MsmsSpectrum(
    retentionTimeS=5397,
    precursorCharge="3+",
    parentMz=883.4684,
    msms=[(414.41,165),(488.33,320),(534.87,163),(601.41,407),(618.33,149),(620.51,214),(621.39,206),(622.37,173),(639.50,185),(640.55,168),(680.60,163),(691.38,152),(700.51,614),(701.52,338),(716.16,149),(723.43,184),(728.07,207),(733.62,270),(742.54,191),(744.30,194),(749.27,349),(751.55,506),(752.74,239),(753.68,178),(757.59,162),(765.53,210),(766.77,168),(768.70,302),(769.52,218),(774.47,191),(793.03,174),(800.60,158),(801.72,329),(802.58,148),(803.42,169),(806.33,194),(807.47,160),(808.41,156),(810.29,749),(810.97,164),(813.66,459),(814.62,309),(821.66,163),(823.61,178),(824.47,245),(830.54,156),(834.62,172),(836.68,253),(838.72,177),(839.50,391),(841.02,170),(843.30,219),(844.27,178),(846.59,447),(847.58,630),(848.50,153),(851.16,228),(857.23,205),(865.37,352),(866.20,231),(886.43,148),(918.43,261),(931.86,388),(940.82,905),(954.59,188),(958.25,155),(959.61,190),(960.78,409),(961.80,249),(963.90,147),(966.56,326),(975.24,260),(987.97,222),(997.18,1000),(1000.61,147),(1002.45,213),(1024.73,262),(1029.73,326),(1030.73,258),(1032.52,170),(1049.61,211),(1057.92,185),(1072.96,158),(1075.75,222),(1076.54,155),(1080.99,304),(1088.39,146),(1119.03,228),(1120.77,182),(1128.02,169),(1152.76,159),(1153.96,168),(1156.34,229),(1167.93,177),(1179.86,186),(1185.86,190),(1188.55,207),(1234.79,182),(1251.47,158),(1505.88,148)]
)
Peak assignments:
488.33,y4
601.41,y5 +I
700.51,y6 +V
813.66,y7 +I
960.78,y8 +F
1075.75,y9 +D
1505.88,y14
810.29,y15++ +N
940.82,y17++ +LF
997.18,y18++ +L
1188.55,y22++
1029.73,b10
918.43,b18++
975.24,b19++ +I
1024.73,b20++ +V
1080.99,b21++ +I
751.55,b8-H2O
701.52,y6 isotope
752.74,b8-H2O isotope
814.62,y7 isotope
961.80,y8 isotope
1030.73,b10 isotope
ID: TTAPDGLLLFNSGN(+0.98)GNDFIVIELVK (0.65); alternatively TTAPDGLLLFNSGNGN(+0.98)DFIVIELVK (0.15); alternatively TTAPDGLLLFN(+0.98)SGNGNDFIVIELVK (0.10)
The peaks do not settle the modification site.

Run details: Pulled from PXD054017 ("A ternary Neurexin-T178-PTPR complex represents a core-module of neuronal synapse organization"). Species listed for the study: Mus musculus and Rattus norvegicus. Proteolytic enzyme: trypsin. Fragmented by CID. Fragments were measured at unit resolution, so match them within 0.5 m/z.